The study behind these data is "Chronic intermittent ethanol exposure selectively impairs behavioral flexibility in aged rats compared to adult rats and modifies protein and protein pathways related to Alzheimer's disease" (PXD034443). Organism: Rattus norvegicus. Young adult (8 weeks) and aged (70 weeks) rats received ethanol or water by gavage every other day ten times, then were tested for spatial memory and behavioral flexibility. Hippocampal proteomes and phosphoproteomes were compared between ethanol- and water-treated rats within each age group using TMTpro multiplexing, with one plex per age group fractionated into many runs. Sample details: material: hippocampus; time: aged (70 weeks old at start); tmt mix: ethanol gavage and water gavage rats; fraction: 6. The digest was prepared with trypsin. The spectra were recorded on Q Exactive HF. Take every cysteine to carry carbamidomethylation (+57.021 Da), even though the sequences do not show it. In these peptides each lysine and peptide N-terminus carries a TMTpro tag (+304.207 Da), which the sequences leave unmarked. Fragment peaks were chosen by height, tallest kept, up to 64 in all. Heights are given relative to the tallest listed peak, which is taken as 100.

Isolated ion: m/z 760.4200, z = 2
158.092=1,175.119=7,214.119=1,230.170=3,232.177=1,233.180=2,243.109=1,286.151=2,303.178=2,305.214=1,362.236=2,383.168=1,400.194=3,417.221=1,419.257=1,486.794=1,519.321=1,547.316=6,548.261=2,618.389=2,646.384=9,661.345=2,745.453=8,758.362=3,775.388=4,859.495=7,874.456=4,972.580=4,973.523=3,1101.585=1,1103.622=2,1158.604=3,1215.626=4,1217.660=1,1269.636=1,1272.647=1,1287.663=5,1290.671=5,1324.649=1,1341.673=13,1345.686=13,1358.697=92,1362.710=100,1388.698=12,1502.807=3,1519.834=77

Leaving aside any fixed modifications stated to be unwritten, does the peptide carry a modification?
Nope.

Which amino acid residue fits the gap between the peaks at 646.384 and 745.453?
Gap of 99.069 observed, consistent with residue mass 99.068 for valine (V).

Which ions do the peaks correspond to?
175.119  y_1+ +R
303.178  y_2+ +Q
417.221  y_3+ +N
548.261  y_4+ +M
661.345  y_5+ +L
775.388  y_6+ +N
874.456  y_7+ +V
973.523  y_8+ +V
1101.585  y_9+ +Q
1158.604  y_10+ +G
362.236  b_1+ +G
419.257  b_2+ +G
547.316  b_3+ +Q
646.384  b_4+ +V
745.453  b_5+ +V
859.495  b_6+ +N
972.580  b_7+ +L
1103.622  b_8+ +M
1217.660  b_9+ +N
158.092  y_1-NH3+
286.151  y_2-NH3+
400.194  y_3-NH3+
758.362  y_6-NH3+
519.321  a_3+
618.389  a_4+
1519.834  p+
305.214  tag ion

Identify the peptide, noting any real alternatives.
GGQVVNLMNQR
How sure: 99%

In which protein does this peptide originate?
AP2-associated protein kinase 1 (Aak1, P0C1X8), residues 131 to 141.

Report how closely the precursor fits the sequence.
Referenced to the computed m/z of 760.4203, the error is -0.5 ppm.

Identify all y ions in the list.
y1, y2, y3, y4, y5, y6, y7, y8, y9 and y10.